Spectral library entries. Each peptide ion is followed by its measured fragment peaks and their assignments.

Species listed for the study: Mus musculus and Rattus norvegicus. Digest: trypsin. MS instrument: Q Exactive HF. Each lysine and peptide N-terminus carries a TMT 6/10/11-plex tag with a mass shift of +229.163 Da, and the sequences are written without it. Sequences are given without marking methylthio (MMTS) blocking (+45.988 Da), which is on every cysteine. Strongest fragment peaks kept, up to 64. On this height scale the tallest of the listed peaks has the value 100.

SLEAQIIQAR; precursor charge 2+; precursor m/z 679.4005
110.071(5) 112.086(8)(R-NH3 immonium) 116.070(11) 120.080(6) 155.081(9)
158.091(18)(y1-NH3) 173.127(9) 175.118(65)(y1) 176.159(8) 183.076(12)
188.159(16) 200.101(18)(AQ internal) 215.138(8)(LE-CO internal) 229.128(9)(y2-NH3) 230.169(88)(intact tag)
243.132(15)(LE internal) 289.205(18)(a1) 317.201(59)(b1) 339.176(9) 346.196(9)
430.283(37)(b2) 436.252(11) 446.241(39) 531.330(13)(a3) 545.310(31)
559.325(100)(b3) 630.364(33)(b4) 647.392(14) 663.483(11) 674.351(60)
709.322(33) 758.421(62)(b5) 773.418(34) 799.470(16)(y7) 837.415(15)
844.458(41) 871.502(31)(b6) 984.584(18)(b7) 1041.597(16)(y9) 1081.485(14)
1200.668(39) 1203.678(41)
Confidence in the match: very high